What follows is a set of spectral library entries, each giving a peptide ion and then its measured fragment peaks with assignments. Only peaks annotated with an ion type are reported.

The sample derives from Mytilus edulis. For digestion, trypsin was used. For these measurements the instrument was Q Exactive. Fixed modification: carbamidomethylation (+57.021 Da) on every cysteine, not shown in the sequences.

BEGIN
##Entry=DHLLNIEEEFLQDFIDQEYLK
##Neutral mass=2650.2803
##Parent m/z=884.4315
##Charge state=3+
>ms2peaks
mz 1093.508 abund 100 "b9+"
mz 1240.579 abund 74 "b10+"
mz 593.298 abund 66 "b5+"
mz 964.460 abund 64 "b8+"
mz 835.422 abund 59 "b7+"
mz 200.138 abund 59 "internal-LN-CO"
mz 366.174 abund 57 "b3+"
mz 795.387 abund 57 "y6+"
mz 1170.563 abund 54 "y9+"
mz 908.463 abund 51 "y7+"
mz 228.134 abund 29 "internal-LN"
mz 1055.539 abund 27 "y8+"
mz 706.378 abund 26 "b6+"
mz 680.358 abund 24 "y5+"
mz 479.258 abund 23 "b4+"
mz 663.319 abund 23 "y5-NH3+"
mz 253.092 abund 23 "b2+"
mz 357.172 abund 19 "internal-NIE"
mz 1281.599 abund 19 "y10-NH3+"
mz 552.300 abund 15 "y4+"
mz 259.090 abund 14 "internal-EE"
mz 423.254 abund 14 "y3+"
mz 215.138 abund 13 "internal-IE-CO"
mz 243.132 abund 13 "internal-IE"
mz 244.090 abund 13 "internal-QD"
END
P(correct): 99%